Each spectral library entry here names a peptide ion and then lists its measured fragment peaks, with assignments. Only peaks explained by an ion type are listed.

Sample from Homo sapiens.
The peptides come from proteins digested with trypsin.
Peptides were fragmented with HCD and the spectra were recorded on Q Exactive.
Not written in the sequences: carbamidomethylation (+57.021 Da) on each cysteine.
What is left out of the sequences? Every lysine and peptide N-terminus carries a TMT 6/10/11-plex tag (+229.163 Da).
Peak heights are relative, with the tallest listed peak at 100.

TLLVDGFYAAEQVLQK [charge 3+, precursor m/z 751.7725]
101.071;19% [immonium Q]
102.055;18% [immonium E]
120.081;51% [immonium F]
136.076;100% [immonium Y]
230.170;68% [whole tag]
376.276;93% [y1]
487.310;10% [y2-NH3]
504.335;33% [y2]
557.386;15% [b3]
617.419;38% [y3]
716.491;12% [y4]
771.488;14% [b5]
947.580;9% [a7]
975.573;46% [b7]
1138.642;10% [b8]
How sure: 0.99